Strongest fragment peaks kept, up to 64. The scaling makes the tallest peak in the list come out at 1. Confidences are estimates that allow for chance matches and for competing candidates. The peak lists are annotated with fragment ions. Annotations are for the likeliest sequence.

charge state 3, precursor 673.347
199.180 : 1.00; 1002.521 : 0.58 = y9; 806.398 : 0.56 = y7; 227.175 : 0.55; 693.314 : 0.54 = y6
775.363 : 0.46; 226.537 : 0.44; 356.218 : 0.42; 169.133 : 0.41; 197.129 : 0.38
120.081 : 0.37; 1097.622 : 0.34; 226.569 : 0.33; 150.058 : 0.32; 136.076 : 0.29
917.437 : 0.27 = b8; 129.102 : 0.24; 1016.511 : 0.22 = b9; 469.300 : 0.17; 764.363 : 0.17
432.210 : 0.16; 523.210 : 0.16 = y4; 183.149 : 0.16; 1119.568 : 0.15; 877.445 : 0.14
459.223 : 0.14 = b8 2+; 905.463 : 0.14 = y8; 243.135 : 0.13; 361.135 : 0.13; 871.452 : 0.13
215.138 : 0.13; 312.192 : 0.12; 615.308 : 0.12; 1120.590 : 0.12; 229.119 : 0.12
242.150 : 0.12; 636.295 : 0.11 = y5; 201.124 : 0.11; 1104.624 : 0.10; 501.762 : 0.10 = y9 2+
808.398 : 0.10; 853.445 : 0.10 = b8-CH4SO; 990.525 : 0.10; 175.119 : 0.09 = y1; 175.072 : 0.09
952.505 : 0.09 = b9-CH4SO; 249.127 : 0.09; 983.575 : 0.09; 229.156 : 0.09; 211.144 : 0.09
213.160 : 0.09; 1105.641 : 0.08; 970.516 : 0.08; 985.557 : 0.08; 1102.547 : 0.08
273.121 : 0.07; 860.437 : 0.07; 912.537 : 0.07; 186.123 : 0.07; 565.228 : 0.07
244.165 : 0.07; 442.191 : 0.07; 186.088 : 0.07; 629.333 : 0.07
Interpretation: M(ox)KLGNELDVPVIGLGC(cam)MR
How sure: good
Not ruled out: none
Mods: oxidation on M1 and carbamidomethylation on C16; Molecular formula: C85H148N24O26S3; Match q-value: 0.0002; Order not fixed by the main ion series: M1-D8, G15-M17

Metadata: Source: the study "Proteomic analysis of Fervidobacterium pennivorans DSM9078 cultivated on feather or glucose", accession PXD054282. Source species: Fervidobacterium pennivorans DSM 9078. Experimental condition: strain: DSM 9078; genome: CP003260. The enzyme used for digestion was trypsin. Data acquired on Orbitrap Exploris 480.